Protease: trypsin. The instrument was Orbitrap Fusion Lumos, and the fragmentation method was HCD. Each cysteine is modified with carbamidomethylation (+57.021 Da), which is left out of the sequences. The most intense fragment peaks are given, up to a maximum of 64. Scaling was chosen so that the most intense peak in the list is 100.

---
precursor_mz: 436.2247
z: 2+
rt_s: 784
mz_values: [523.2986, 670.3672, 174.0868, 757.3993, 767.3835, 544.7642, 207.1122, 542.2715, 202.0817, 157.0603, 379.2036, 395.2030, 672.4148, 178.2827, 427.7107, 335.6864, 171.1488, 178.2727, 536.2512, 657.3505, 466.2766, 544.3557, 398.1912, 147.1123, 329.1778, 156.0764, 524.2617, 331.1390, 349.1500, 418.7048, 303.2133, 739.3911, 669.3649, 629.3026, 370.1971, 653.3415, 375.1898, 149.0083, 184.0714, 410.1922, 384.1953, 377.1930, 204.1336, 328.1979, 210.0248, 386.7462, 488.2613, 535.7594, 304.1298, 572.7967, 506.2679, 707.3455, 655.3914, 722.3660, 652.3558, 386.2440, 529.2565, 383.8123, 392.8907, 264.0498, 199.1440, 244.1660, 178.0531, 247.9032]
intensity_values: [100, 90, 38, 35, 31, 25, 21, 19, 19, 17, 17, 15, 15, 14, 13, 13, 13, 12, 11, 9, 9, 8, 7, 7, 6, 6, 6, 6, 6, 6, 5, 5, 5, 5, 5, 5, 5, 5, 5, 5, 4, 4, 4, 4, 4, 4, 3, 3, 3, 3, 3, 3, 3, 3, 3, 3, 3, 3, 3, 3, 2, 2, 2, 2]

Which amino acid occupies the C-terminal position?
Lysine (K)

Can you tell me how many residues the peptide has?
Number of residues: 7.

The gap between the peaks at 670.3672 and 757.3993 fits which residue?
The interval measures 87.0321 and matches serine (S), residue mass 87.0320.

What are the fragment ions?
[(147.1123, "y1"), (303.2133, "y2"), (466.2766, "y3"), (523.2986, "y4"), (670.3672, "y5"), (335.6864, "y5++"), (757.3993, "y6"), (379.2036, "y6++"), (202.0817, "b2"), (349.1500, "b3"), (506.2679, "y4-NH3"), (653.3415, "y5-NH3"), (739.3911, "y6-H2O"), (370.1971, "y6-H2O++"), (184.0714, "b2-H2O"), (331.1390, "b3-H2O"), (174.0868, "a2"), (427.7107, "p-NH3++"), (377.1930, "GYR internal"), (524.2617, "FGYR internal")]

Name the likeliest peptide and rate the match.
NSFGYRK
P(correct): 99%

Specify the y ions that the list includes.
y1, y2, y3, y4, y5 and y6.